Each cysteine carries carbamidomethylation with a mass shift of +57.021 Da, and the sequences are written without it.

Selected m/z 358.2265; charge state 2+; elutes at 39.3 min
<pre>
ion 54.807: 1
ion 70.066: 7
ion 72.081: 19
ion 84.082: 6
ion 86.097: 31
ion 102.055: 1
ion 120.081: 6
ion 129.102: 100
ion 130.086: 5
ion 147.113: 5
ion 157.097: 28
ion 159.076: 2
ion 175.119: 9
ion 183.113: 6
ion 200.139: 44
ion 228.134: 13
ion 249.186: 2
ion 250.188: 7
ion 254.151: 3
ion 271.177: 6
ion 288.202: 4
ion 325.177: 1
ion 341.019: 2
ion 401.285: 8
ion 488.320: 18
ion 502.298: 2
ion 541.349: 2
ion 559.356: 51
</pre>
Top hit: GVASLLR
Estimated probability: 0.98
PTMs: none
Chemical formula: C31H58N10O9
Precursor error: -0.5 ppm
Bonds covered: 5 of 6
Neutral mass: 714.438 Da
Residues whose order the peaks leave open: G1-V2
Labelled peaks: 72.081: Imm-V | 86.097: Imm-L/I | 129.102: a2 | 157.097: b2 | 159.076: int. AS | 175.119: y1 | 200.139: a3 | 228.134: b3 | 271.177: y2-NH3 | 288.202: y2 | 401.285: y3 | 488.320: y4 | 541.349: y5-H2O | 559.356: y5

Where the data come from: Organism of origin: Homo sapiens. Sample details: material: depleted plasma; treatment: adalimumab; clinical group: axial spondyloarthritis, responder. Enzyme used for proteolysis: trypsin. The mass spectrometer was Q Exactive HF.